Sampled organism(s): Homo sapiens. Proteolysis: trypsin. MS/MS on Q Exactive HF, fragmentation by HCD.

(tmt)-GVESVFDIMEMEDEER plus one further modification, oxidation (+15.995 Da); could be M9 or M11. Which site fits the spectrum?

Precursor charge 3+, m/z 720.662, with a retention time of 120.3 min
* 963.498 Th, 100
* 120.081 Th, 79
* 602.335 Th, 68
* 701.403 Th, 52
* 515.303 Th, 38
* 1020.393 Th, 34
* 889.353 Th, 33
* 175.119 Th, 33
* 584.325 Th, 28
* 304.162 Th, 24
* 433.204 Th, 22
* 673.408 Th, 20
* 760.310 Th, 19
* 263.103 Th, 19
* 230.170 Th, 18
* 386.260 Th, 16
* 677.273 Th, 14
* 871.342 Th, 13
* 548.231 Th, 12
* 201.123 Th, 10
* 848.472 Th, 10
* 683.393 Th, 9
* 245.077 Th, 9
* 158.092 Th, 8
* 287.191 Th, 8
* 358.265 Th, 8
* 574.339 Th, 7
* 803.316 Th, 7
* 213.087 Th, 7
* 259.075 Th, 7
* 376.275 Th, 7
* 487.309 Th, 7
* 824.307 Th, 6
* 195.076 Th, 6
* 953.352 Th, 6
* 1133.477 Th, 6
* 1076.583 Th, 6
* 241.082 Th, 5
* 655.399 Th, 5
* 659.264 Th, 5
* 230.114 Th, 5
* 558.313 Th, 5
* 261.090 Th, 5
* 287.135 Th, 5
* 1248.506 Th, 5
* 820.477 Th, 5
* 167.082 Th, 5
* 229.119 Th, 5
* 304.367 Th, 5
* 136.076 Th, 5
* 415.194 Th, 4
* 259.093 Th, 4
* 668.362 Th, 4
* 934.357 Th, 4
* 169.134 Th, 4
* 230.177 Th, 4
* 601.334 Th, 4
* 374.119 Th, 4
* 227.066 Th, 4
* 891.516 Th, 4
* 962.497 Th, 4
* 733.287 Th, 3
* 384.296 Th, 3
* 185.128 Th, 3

The site is M11, and the peptide is written (tmt)-GVESVFDIMEM(ox)EDEER. Judged by y6+ at 824.307 and y7+ at 953.352, the fit is to M11 and not to M9.

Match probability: 99%
Peak labels: b7+ (963.498) | F immonium (120.081) | b4+ (602.335) | b5+ (701.403) | b3+ (515.303) | y8-CH4SO+ (1020.393) | y7-CH4SO+ (889.353) | y1+ (175.119) | b4-H2O+ (584.325) | y2+ (304.162) | y3+ (433.204) | a5+ (673.408) | y6-CH4SO+ (760.310) | int. FD (263.103) | cleaved tag (230.170) | b2+ (386.260) | y5+ (677.273) | y4+ (548.231) | int. VE-CO (201.123) | b6+ (848.472) | b5-H2O+ (683.393) | int. ED (245.077) | y1-NH3+ (158.092) | b1+ (287.191) | a2+ (358.265) | a4+ (574.339) | a3+ (487.309) | y6+ (824.307) | y7+ (953.352) | y9-CH4SO+ (1133.477) | b8+ (1076.583) | int. EE-H2O (241.082) | y5-H2O+ (659.264) | int. ME (261.090) | y2-NH3+ (287.135) | y10-CH4SO+ (1248.506) | a6+ (820.477) | int. VE (229.119) | y3-H2O+ (415.194) | int. EE (259.093) | int. EDE (374.119) | int. ED-H2O (227.066)